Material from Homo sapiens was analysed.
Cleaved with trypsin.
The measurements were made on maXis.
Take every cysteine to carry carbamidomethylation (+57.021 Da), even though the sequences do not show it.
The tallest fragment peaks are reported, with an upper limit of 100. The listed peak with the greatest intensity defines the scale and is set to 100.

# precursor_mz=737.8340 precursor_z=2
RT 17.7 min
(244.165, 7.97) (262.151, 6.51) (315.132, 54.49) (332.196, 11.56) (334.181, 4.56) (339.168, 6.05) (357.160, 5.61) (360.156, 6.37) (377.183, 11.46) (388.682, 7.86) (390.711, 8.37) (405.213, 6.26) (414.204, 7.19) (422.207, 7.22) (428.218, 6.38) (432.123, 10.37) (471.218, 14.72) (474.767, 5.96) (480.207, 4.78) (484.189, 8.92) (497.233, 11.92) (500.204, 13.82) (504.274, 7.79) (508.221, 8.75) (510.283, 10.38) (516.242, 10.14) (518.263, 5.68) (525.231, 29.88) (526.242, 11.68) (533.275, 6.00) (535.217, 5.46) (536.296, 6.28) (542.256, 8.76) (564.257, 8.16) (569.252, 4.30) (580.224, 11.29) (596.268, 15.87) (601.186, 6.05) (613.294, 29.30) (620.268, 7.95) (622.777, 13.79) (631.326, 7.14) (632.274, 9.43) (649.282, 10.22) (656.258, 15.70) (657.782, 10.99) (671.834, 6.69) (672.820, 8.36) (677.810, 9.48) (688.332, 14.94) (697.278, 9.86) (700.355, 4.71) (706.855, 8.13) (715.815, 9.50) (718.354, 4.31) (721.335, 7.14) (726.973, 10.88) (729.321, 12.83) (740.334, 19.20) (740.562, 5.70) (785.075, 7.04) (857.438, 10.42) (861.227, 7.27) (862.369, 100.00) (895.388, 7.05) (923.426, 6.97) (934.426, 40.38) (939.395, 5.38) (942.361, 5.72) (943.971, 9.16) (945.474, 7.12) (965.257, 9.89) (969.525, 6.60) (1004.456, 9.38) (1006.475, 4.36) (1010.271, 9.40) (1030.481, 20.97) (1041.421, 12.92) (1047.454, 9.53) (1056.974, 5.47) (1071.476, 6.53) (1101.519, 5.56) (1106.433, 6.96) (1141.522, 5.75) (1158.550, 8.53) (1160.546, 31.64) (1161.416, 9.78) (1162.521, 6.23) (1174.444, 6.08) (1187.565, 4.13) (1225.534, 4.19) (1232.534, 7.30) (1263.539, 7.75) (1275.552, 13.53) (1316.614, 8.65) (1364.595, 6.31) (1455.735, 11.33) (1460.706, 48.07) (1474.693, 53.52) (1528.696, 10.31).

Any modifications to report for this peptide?
None.

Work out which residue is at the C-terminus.
Arginine, symbol R.

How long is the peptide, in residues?
Number of residues: 13.

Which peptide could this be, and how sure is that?
AQDLNAPSDWDSR (confident, 99%)

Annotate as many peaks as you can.
262.151 y2, 315.132 b3, 360.156 y3-17, 377.183 y3, 428.218 b4, 471.218 int. QDLN, 525.231 b5-17, 542.256 b5, 596.268 b6-17, 613.294 b6, 729.321 precursor-17^2, 862.369 y7, 895.388 b9-17, 1047.454 y9, 1160.546 y10, 1275.552 y11

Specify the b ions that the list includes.
b3, b4, b5 and b6.

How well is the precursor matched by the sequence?
Error +3.4 ppm vs. calculated m/z 737.8315.

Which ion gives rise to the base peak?
m/z 862.369 = y7; the last 7 residues (PSDWDSR), charge 1+.